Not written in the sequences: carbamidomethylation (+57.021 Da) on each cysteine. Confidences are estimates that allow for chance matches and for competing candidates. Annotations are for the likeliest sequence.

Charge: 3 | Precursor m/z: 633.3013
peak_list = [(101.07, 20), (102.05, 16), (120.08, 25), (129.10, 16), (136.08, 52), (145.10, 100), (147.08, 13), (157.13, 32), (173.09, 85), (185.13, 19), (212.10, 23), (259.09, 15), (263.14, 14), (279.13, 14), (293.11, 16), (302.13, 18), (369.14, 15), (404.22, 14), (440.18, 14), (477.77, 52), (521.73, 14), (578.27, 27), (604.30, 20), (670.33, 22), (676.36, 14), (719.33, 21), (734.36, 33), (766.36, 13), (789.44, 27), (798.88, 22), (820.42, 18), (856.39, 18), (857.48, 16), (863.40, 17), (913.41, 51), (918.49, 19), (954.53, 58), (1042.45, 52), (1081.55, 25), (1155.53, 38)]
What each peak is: {"404.22": "y4", "604.30": "y6 +AE", "719.33": "y7 +D", "856.39": "y8 +H", "913.41": "y9 +G", "1042.45": "y10 +E", "521.73": "y10 2+", "1155.53": "y11 +L", "578.27": "y11 2+", "670.33": "y13 2+ +AL", "734.36": "y15 2+ +GA", "798.88": "y16 2+ +E", "863.40": "y17 2+ +E", "173.09": "b2 +TA", "302.13": "b3 +E", "145.10": "a2", "157.13": "internal AL-CO", "185.13": "internal AL", "259.09": "internal EE", "102.05": "imm. E"}
Suggested sequence: TAEEGAALLEGHDAEAGTR - 99%
Modifications: none | Calculated mass: 1896.8813 Da | Bond coverage: 11 of 18 | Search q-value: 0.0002 | Protein match: HIV Tat-specific factor 1-like (LOC116301984, A0A6P8IJX9) | Protein positions: 126-144

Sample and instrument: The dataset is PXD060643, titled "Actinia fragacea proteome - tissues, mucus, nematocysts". Sample origin: Actinia fragacea. Experimental condition: extract: SDT buffer protein extract, trypsin digest. The peptides come from proteins digested with trypsin. Measurements were performed with Q Exactive HF as the instrument.